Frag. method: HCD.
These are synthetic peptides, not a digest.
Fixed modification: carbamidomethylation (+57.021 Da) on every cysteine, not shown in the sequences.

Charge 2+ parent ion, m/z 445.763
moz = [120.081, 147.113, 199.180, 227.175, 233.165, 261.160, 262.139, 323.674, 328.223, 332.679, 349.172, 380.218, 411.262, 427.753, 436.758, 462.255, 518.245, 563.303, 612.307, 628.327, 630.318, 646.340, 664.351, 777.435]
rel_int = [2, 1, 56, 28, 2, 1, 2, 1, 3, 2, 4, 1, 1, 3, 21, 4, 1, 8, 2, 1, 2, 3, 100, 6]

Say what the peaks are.
147.113 = y1+ | 262.139 = y2+ | 349.172 = y3+ | 462.255 = y4+ | 563.303 = y5+ | 664.351 = y6+ | 332.679 = y6++ | 777.435 = y7+ | 227.175 = b2+ | 328.223 = b3+ | 646.340 = y6-H2O+ | 323.674 = y6-H2O++ | 380.218 = y7-H2O++ | 411.262 = b4-H2O+ | 199.180 = a2+ | 436.758 = parent-H2O++

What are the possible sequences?
LITTLSDK
Estimated confidence: 0.99

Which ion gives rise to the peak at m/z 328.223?
Peak m/z 328.223 -> b3+: the first 3 residues (LIT), charge 1+.